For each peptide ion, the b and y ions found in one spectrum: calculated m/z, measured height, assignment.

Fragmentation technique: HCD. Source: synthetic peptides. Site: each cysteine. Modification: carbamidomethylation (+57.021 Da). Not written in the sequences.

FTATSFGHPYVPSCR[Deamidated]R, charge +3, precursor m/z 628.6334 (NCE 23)
(249.1234,0.24) b2
(338.6634,0.06) y5^2
(421.2082,0.02) b4
(518.2557,0.04) y8^2
(586.7851,0.01) y9^2
(604.7904,0.01) b11^2
(615.2958,0.04) y10^2
(676.3195,0.15) y5
(688.8300,0.06) y11^2
(732.3461,0.22) y12^2
(775.3879,0.02) y6
(782.8699,0.32) y13^2
(818.3884,1.00) y14^2
(849.3890,0.02) b8
(868.9123,0.23) y15^2
(1035.5040,0.08) y8
(1208.5735,0.02) b11

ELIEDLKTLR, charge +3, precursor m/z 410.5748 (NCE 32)
(175.1190,0.37) y1
(243.1339,0.20) b2
(259.1765,0.11) y4^2
(288.2030,0.18) y2
(315.7185,0.48) y5^2
(373.2320,0.29) y6^2
(389.2507,1.00) y3
(437.7533,0.66) y7^2
(494.2953,0.41) y8^2
(517.3456,0.70) y4
(630.4297,0.34) y5
(745.4567,0.49) y6
(874.4993,0.36) y7

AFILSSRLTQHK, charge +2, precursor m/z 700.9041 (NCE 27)
(147.1128,0.33) y1
(219.1128,0.33) b2
(284.1717,0.33) y2
(332.1969,0.33) b3
(591.8513,0.33) y10^2
(627.8513,0.33) b11^2
(956.5272,0.33) y8
(989.5778,0.17) b9
(1069.6113,0.50) y9
(1117.6365,1.00) b10

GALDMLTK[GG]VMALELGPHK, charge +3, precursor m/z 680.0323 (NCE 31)
(129.0659,0.10) b2
(147.1128,0.13) y1
(242.1499,0.13) b3
(357.1768,0.13) b4
(381.2245,0.11) y3
(397.2320,0.05) y7^2
(438.2459,0.27) y4
(488.2173,0.06) b5
(498.2708,0.11) y9^2
(547.8050,0.06) y10^2
(551.3300,0.24) y5
(601.3014,0.08) b6
(668.8739,0.17) y11^2
(680.3726,1.00) y6
(719.3978,0.30) y12^2
(775.9398,0.17) y13^2
(793.4567,0.31) y7
(841.4600,0.22) y14^2
(864.4938,0.41) y8
(898.9735,0.44) y15^2
(944.4870,0.08) b8
(955.5156,0.14) y16^2
(995.5342,0.46) y9
(1043.5554,0.09) b9
(1094.6027,0.21) y10
(1245.6329,0.07) b11

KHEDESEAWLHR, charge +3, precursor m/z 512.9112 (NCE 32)
(156.5926,0.07) y2^2
(175.1190,0.33) y1
(213.1346,0.10) y3^2
(255.6190,0.02) b4^2
(266.1612,0.11) b2
(306.1743,0.19) y4^2
(312.1779,0.59) y2
(320.1403,0.02) b5^2
(341.6928,0.18) y5^2
(363.6563,0.07) b6^2
(395.2037,0.03) b3
(406.2141,0.02) y6^2
(425.2619,1.00) y3
(428.1776,0.13) b7^2
(449.7301,0.04) y7^2
(463.6961,0.08) b8^2
(510.2307,0.06) b4
(514.2514,0.03) y8^2
(556.7358,0.02) b9^2
(571.7649,0.03) y9^2
(611.3412,0.79) y4
(636.2862,0.09) y10^2
(639.2733,0.07) b5
(682.3784,0.49) y5
(704.8157,0.33) y11^2
(726.3053,0.10) b6
(811.4210,0.10) y6
(855.3479,0.15) b7
(898.4530,0.08) y7
(926.3850,0.27) b8
(1027.4956,0.02) y8
(1112.4644,0.06) b9
(1142.5225,0.06) y9
(1225.5483,0.02) b10
(1271.5651,0.04) y10

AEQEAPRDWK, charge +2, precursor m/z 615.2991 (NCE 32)
(147.1128,0.33) y1
(201.0870,0.45) b2
(329.1456,0.32) b3
(333.1921,1.00) y2
(351.1901,0.02) y5^2
(386.7086,0.04) y6^2
(448.2191,0.03) y3
(451.2299,0.02) y7^2
(458.1881,0.16) b4
(515.2593,0.35) y8^2
(529.2253,0.05) b5
(579.7805,0.15) y9^2
(604.3202,0.04) y4
(701.3729,0.79) y5
(772.4100,0.65) y6
(782.3792,0.03) b7
(897.4061,0.84) b8
(901.4526,0.58) y7
(1029.5112,0.38) y8
(1083.4854,0.08) b9
(1158.5538,0.01) y9

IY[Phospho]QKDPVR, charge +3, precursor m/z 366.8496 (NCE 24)
(175.1190,0.10) y1
(186.1237,0.17) y3^2
(243.6372,0.03) y4^2
(274.1874,0.05) y2
(307.1409,0.01) b4^2
(307.6847,0.02) y5^2
(357.1210,0.11) b2
(364.6544,0.50) b5^2
(371.2401,0.95) y3
(371.7140,0.04) y6^2
(485.1796,0.07) b3
(486.2671,0.12) y4
(493.2288,1.00) y7^2
(613.2745,0.02) b4
(614.3621,0.06) y5
(728.3015,0.03) b5